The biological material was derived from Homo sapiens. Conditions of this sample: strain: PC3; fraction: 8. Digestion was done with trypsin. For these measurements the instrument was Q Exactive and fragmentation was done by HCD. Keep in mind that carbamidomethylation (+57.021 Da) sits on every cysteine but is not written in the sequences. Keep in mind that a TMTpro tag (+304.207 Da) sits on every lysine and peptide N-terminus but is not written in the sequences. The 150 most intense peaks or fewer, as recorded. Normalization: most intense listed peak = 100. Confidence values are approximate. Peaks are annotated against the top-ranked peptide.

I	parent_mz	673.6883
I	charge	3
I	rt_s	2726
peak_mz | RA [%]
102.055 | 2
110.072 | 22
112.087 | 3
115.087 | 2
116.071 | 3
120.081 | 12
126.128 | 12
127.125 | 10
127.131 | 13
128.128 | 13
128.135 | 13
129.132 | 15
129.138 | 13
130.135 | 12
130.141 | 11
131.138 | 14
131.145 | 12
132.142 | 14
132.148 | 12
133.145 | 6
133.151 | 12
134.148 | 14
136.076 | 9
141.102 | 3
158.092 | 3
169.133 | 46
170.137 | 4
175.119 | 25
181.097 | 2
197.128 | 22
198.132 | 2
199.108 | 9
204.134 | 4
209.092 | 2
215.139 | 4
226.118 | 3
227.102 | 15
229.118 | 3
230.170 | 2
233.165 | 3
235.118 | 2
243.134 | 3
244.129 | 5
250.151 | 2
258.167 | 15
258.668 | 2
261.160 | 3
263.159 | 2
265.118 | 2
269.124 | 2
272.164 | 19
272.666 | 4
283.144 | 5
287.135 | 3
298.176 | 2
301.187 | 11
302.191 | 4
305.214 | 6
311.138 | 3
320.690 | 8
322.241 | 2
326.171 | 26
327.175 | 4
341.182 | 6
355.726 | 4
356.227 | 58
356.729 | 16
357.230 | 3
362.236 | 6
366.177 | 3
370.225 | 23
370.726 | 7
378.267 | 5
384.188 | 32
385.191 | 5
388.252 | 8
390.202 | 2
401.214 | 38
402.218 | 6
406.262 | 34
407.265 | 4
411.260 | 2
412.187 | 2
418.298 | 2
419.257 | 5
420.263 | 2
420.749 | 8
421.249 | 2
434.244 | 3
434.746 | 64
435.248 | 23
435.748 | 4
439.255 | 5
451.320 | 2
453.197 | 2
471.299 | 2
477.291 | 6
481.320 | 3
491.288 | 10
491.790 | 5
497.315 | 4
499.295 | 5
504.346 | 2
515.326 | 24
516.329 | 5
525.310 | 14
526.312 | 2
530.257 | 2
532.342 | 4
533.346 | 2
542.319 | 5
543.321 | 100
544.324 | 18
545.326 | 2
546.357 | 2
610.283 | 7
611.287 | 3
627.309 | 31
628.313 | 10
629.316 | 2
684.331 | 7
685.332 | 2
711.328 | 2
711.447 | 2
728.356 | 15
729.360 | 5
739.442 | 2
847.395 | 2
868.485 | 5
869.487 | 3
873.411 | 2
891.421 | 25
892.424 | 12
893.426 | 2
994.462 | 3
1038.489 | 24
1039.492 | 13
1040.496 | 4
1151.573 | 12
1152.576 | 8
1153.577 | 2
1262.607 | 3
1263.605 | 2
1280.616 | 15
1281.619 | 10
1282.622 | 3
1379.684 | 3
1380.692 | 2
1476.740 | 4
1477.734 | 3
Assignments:
y(1): 175.119
y(3): 401.214
y(4): 530.257
y(5): 627.309
y(6): 728.356
y(7): 891.421
y(8): 1038.489
y(9): 1151.573
y(10): 1280.616
y(11): 1379.684
y(12): 1476.740
b(1): 406.262
b(2): 543.321
b(2)^2+: 272.164
b(3)^2+: 320.690
b(4): 739.442
b(4)^2+: 370.225
b(5): 868.485
b(5)^2+: 434.746
b(6)^2+: 491.288
y(1)-17: 158.092
y(2)-17: 287.135
y(3)-17: 384.188
y(5)-17: 610.283
y(6)-17: 711.328
y(7)-18: 873.411
y(10)-18: 1262.607
b(2)-18: 525.310
b(2)-18^2+: 263.159
a(1): 378.267
a(2): 515.326
a(4): 711.447
int. PV-28: 169.133
int. TP-18: 181.097
int. PV: 197.128
int. TP: 199.108
int. PE-18: 209.092
int. EI-28: 215.139
int. PE: 227.102
int. VE: 229.118
int. IF-28: 233.165
int. HP: 235.118
int. EI: 243.134
int. IF: 261.160
int. YT: 265.118
int. FY-28: 283.144
int. FY: 311.138
int. PVE: 326.171
int. EIF: 390.202
int. FYT: 412.187
int. PVEI: 439.255
int. PEPE: 453.197
immonium E: 102.055
immonium H: 110.072
immonium R-17: 112.087
immonium F: 120.081
immonium Y: 136.076
tag ion: 305.214
reporter: 126.128
reporter: 127.125
reporter: 127.131
reporter: 128.128
reporter: 128.135
reporter: 129.132
reporter: 129.138
reporter: 130.135
reporter: 130.141
reporter: 131.138
reporter: 131.145
reporter: 132.142
reporter: 132.148
reporter: 133.145
reporter: 133.151
reporter: 134.148
int. PV-28 iso1: 170.137
int. PV iso1: 198.132
b(2)^2+ iso1: 272.666
int. PVE iso1: 327.175
b(4)^2+ iso1: 370.726
y(3)-17 iso1: 385.191
y(3) iso1: 402.218
b(1) iso1: 407.265
b(5)^2+ iso1: 435.248
b(5)^2+ iso2: 435.748
b(6)^2+ iso1: 491.790
a(2) iso1: 516.329
b(2)-18 iso1: 526.312
b(2) iso1: 544.324
b(2) iso2: 545.326
y(5)-17 iso1: 611.287
y(5) iso1: 628.313
y(5) iso2: 629.316
y(6) iso1: 729.360
b(5) iso1: 869.487
y(7) iso1: 892.424
y(7) iso2: 893.426
y(8) iso1: 1039.492
y(8) iso2: 1040.496
y(9) iso1: 1152.576
y(9) iso2: 1153.577
y(10)-18 iso1: 1263.605
y(10) iso1: 1281.619
y(10) iso2: 1282.622
y(11) iso1: 1380.692
y(12) iso1: 1477.734
Interpretation: THPVEIFYTPEPER
Certainty: 0.99
Mods: only the fixed ones
Formula: C87[13C]7H140N20[15N]2O27
Monoisotopic mass: 2018.0434 Da
Share of listed intensity explained: 83%
Bond coverage: 12 of 13
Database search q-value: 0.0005
Protein match: ATP-dependent RNA helicase DHX15 (DHX15, O43143)
Residues the ladder does not order: P12-E13